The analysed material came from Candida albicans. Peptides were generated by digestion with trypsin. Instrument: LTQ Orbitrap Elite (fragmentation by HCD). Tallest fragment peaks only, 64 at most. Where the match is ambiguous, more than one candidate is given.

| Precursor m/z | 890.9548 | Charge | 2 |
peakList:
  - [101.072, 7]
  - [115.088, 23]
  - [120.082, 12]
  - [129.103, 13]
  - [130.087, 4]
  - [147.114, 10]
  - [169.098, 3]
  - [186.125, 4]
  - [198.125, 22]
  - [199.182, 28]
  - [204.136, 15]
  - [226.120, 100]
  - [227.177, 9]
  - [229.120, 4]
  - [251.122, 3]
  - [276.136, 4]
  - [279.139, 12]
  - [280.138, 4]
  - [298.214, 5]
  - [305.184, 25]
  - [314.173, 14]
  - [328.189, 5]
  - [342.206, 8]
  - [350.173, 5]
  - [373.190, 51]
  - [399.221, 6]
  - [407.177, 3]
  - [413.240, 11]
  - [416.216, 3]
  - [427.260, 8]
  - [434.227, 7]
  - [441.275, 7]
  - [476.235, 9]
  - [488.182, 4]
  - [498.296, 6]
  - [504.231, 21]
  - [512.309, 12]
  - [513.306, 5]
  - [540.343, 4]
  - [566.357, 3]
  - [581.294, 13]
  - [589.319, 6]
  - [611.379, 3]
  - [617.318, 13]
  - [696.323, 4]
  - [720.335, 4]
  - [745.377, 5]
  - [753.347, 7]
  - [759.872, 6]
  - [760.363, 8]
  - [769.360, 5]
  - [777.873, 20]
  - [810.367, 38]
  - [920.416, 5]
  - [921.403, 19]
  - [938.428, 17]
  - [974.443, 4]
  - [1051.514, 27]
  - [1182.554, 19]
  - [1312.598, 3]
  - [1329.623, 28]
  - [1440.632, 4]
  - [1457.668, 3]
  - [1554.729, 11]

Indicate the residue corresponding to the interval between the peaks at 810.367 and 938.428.
They sit 128.061 apart, and that matches glutamine (Q) (residue mass 128.059).

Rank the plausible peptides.
IIPQFMLQGGDFETGK
Confidence: secure, 99%

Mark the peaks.
226.12 is int. PQ, 373.19 is int. PQF, 810.37 is y8, 1329.62 is y12, 199.18 is a2, 1051.51 is y10, 305.18 is y3, 198.13 is int. PQ-CO, 504.23 is int. PQFM, 777.87 is y14(2+), 921.40 is y9-NH3, 1182.55 is y11, 938.43 is y9, 204.14 is y2, 581.29 is y5, 129.10 is y1-H2O, 617.32 is int. PQFML, 120.08 is immonium F, 1554.73 is y14, 147.11 is y1, 227.18 is b2, 101.07 is immonium Q, 434.23 is y4, 753.35 is y7, 769.36 is y14-NH3(2+), 920.42 is y9-H2O, 745.38 is int. PQFMLQ, 130.09 is y1-NH3, 276.14 is int. QF, 186.13 is y2-H2O, 696.32 is y6, 720.34 is y13-H2O(2+), 407.18 is int. QFM, 1312.60 is y12-NH3, 416.22 is y4-H2O

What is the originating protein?
Peptidyl-prolyl cis-trans isomerase (CPR3, Q5ALM6), residues 79 to 94.